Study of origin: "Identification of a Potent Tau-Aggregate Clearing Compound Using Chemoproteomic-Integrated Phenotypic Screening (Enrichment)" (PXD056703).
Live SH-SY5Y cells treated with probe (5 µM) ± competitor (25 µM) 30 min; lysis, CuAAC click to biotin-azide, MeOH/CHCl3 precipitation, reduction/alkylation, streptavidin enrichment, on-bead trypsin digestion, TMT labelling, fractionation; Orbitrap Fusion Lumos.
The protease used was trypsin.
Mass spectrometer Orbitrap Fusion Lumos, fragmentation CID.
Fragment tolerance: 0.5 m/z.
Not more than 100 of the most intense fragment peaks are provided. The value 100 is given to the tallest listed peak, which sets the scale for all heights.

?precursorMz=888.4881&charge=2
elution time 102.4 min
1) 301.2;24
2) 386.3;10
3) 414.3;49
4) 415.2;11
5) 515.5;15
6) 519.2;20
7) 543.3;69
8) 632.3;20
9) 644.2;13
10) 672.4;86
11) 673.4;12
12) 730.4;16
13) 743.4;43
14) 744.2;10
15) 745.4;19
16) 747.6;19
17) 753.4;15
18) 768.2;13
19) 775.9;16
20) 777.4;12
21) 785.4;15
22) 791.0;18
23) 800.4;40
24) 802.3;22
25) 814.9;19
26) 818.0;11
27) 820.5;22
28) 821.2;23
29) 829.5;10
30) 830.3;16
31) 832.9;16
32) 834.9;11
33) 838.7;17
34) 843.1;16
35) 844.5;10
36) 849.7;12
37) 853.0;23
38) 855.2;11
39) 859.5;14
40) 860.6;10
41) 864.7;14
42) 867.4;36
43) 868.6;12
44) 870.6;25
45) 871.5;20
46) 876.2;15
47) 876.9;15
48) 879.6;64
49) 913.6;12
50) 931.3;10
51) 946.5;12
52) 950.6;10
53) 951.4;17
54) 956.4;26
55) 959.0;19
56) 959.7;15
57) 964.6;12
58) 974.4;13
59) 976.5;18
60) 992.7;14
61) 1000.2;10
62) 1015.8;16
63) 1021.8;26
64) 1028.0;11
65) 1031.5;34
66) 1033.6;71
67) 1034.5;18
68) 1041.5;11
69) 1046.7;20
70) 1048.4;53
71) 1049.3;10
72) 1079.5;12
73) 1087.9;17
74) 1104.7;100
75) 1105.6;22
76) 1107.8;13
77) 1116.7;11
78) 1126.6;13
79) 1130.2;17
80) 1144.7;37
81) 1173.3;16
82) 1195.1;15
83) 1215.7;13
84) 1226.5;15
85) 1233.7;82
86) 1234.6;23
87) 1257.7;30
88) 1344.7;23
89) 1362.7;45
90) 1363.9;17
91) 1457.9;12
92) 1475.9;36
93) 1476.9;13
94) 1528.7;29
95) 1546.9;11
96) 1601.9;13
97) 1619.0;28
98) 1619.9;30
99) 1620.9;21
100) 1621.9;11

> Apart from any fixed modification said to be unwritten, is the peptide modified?
Yes. Reportable: a TMT 6/10/11-plex tag on the N-terminus.

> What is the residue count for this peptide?
Length: 16 residues.

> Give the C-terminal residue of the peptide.
Arginine (R).

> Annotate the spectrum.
{"519.2": "y5+", "632.3": "y6+", "745.4": "y7+", "976.5": "y10+", "1033.6": "y11+", "1104.7": "y12+", "1233.7": "y13+", "1362.7": "y14+", "1475.9": "y15+", "414.3": "b2+", "543.3": "b3+", "672.4": "b4+", "743.4": "b5+", "800.4": "b6+", "1031.5": "b9+", "1144.7": "b10+", "1257.7": "b11+", "1457.9": "b13+", "1601.9": "b15+", "785.4": "y8-NH3+", "1215.7": "y13-H2O+", "956.4": "b8-H2O+", "1126.6": "b10-H2O+", "386.3": "a2+", "515.5": "a3+", "859.5": "a7+", "301.2": "b1+ or y3-H2O+", "1344.7": "b12+ or y14-H2O+", "879.6": "parent-H2O++", "673.4": "b4+ 13C", "744.2": "b5+ 13C", "1034.5": "y11+ 13C", "1105.6": "y12+ 13C", "1234.6": "y13+ 13C", "1363.9": "y14+ 13C", "1476.9": "y15+ 13C"}

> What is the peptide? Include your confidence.
(tmt)-ALEEAGSSGILSLSGR
Chance of being right: 0.99

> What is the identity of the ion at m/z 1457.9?
m/z 1457.9 is labelled b13+, which refers to the first 13 residues (ALEEAGSSGILSL), charge 1+.

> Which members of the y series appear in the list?
y5, y6, y7, y10, y11, y12, y13, y14 and y15.